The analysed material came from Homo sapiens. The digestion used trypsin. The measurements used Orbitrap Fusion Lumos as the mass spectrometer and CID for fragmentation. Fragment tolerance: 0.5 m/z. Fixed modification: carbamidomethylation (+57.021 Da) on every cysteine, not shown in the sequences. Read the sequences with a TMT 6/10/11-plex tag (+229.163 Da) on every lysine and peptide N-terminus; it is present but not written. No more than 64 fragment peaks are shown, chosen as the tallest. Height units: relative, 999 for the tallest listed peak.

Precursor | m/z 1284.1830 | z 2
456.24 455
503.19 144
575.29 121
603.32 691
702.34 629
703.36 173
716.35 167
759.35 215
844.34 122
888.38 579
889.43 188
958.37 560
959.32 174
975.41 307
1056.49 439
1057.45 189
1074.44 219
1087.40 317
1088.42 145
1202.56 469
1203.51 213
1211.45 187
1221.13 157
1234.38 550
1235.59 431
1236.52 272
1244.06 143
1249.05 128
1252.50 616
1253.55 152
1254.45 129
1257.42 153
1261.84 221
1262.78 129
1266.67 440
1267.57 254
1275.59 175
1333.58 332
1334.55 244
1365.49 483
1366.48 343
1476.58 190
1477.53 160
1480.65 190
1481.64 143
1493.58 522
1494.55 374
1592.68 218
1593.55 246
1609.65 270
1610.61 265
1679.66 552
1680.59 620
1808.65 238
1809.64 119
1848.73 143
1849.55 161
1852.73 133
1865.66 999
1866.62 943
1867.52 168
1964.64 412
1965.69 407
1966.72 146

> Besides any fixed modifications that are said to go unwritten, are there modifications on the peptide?
No, none to report.

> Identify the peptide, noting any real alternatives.
ILFVGESVQMFENQNVNLTR
Assignment confidence: confident
Alternative assignments: none

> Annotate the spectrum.
- 456.24: b2
- 503.19: y4
- 575.29: a3
- 603.32: b3
- 702.34: b4
- 703.36: b4 isotope
- 716.35: y6
- 759.35: b5
- 844.34: y7
- 888.38: b6
- 889.43: b6 isotope
- 958.37: y8
- 959.32: y8 isotope
- 975.41: b7
- 1056.49: b8-H2O or y18++
- 1074.44: b8
- 1087.40: y9
- 1088.42: y9 isotope
- 1202.56: b9
- 1203.51: b9 isotope
- 1234.38: y10
- 1333.58: b10
- 1334.55: b10 isotope
- 1365.49: y11
- 1366.48: y11 isotope
- 1476.58: y12-NH3
- 1477.53: y12-NH3 isotope
- 1480.65: b11
- 1481.64: b11 isotope
- 1493.58: y12
- 1494.55: y12 isotope
- 1592.68: y13
- 1593.55: y13 isotope
- 1609.65: b12
- 1610.61: b12 isotope
- 1679.66: y14
- 1680.59: y14 isotope
- 1808.65: y15
- 1809.64: y15 isotope
- 1848.73: y16-NH3
- 1849.55: y16-NH3 isotope
- 1865.66: y16
- 1866.62: y16 isotope
- 1964.64: y17
- 1965.69: y17 isotope

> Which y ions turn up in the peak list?
y4, y6, y7, y8, y9, y10, y11, y12, y13, y14, y15, y16 and y17.

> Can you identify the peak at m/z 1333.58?
m/z: 1333.58 | Ion: b10 | Description: the first 10 residues (ILFVGESVQM), charge 1+

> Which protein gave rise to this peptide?
Gamma-tubulin complex component 4 (TUBGCP4, Q9UGJ1), residues 276 to 295.

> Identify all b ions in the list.
b2, b3, b4, b5, b6, b7, b8, b9, b10, b11 and b12.